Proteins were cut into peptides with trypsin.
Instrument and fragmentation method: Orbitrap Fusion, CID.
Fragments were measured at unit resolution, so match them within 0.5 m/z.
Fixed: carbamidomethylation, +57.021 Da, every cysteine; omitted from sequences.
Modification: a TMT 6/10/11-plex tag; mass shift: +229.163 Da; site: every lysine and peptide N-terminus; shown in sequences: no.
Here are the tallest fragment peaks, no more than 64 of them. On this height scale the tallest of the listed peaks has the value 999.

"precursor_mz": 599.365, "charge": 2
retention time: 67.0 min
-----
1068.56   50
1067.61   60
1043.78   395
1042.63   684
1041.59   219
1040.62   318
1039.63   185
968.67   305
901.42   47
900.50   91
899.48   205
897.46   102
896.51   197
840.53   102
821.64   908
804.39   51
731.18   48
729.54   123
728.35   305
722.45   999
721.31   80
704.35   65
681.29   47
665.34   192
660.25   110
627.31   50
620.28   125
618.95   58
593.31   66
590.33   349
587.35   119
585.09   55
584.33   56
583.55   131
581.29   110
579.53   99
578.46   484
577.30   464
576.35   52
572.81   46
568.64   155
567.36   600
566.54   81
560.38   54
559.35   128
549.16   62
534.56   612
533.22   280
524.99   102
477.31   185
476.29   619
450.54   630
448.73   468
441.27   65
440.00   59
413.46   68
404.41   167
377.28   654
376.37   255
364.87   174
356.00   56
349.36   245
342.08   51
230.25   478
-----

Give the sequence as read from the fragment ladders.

The neutral mass calculated from the precursor m/z 599.365 and charge 2+ is 1196.715 Da.

y series (read from the C-terminus; start 19.018, water plus a proton):
y1 376.37: +357.35 = K(+229.16)
y3 578.46: +202.09 = a gap (could be A + M, or D + S, or T + T, in either order)
y4 665.34: +86.88 = S
y5 722.45: +57.11 = G
y6 821.64: +99.19 = V
Gap from the last y ion to MH+: 376.08 = F with the terminal +229.16

b ladder as read from the N-terminus, with a proton (1.007) as the base:
b1 377.28: +376.27 = F with the terminal +229.16
b2 476.29: +99.01 = V
b3 533.22: +56.93 = G
b4 620.28: +87.06 = S
b5 721.31: +101.03 = T
Interval from the last b ion to the full peptide (MH+ less H2O): 458.40 = a gap (could be K(+229.16) + T, in either order)

From b 721.31, y 376.37 and the neutral mass: 101.05 = T

The sequence assigned to this spectrum is FVGSTTK, and its computed mass is 1196.717 Da.

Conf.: very high
Ions assigned: y1 (376.37); y3 (578.46); y4 (665.34); y5 (722.45); y6 (821.64); b1 (377.28); b2 (476.29); b3 (533.22); b4 (620.28); b5 (721.31); a1 (349.36); parent-H2O²⁺ (590.33); y3+i (579.53)